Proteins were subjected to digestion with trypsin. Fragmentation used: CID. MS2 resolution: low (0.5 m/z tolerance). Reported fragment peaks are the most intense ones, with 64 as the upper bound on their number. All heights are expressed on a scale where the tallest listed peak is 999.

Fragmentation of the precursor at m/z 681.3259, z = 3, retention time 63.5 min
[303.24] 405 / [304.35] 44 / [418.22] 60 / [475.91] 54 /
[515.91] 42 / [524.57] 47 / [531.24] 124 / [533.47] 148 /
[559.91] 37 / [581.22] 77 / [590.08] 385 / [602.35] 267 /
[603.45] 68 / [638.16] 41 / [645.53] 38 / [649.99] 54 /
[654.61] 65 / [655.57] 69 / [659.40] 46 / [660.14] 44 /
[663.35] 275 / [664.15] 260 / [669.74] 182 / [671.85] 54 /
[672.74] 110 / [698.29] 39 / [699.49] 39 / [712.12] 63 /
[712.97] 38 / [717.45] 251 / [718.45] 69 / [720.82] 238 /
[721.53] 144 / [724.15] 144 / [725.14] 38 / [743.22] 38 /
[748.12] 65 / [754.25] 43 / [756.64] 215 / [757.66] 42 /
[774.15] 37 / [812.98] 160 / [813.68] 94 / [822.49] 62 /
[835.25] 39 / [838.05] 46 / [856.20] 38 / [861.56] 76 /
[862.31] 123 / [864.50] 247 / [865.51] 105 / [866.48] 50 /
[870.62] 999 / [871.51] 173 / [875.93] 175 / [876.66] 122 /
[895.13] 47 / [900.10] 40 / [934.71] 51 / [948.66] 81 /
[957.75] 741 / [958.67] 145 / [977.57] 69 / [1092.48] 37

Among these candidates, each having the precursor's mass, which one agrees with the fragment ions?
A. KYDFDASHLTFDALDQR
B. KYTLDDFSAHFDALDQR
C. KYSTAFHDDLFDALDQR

The answer is C, KYSTAFHDDLFDALDQR. Count the b and y ions that match: 16 for A, 15 for B and 22 for C.

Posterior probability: 99%
Assignments:
303.24 y2
418.22 y3
475.91 b8++
531.24 y4
533.47 b9++
590.08 b10++
602.35 y5
603.45 y5 iso1
663.35 b11++
672.74 y11++
699.49 y6-H2O
717.45 y6
718.45 y6 iso1
720.82 b12++
756.64 b13++
812.98 b14++
864.50 y7
865.51 y7 iso1
870.62 b15++
875.93 y15++
948.66 y16-H2O++
957.75 y16++
977.57 y8